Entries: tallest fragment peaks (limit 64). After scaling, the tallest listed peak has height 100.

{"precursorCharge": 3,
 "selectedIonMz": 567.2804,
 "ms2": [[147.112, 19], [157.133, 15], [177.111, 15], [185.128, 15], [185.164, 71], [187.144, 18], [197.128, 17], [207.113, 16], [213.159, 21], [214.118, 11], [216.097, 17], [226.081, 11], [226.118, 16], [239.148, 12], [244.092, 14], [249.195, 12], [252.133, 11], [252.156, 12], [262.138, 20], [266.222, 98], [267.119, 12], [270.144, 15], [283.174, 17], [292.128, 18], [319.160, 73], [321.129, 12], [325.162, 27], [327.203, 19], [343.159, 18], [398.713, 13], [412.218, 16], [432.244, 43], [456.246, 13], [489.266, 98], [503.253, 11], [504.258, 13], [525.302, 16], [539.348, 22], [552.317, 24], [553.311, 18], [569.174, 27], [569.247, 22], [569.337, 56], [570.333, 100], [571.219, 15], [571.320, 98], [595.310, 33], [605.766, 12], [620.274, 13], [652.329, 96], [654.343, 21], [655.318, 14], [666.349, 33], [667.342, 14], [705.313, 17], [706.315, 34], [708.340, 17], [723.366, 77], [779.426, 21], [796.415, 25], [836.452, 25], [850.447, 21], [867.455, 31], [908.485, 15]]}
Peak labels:
y_1 147.11
b_2 214.12
y_2 262.14
int AGY 292.13
y_3 319.16
b_3 343.16
y_4 432.24
y_5 595.31
y_6 652.33
b_7-NH3 666.35
b_7-NH3 iso1 667.34
y_7 723.37
y_8 836.45
Top hit: NVQ(+0.98)GLGIT(+79.97)IAGYIGDK
Conf.: very likely
Runners-up: N(+0.98)VQGLGIT(+79.97)IAGYIGDK - long shot
Calculated monoisotopic mass: 1698.8230 Da
Neutral mass: 1698.819 Da
Order not shown by the fragments: N1-V2, G4-T8

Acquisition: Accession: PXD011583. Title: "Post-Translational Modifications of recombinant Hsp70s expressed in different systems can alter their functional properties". The study examines post-translational modifications (phosphorylation, ubiquitination, acetylation) of recombinant Hsp70 proteins produced in different expression systems, and whether these modifications alter their functional properties. Purified proteins were separated by SDS-PAGE and gel sections were analysed by LC-MS/MS with an inclusion list of predicted modified peptides. The sample: extract: in-gel trypsin digest. The instrument was Q Exactive.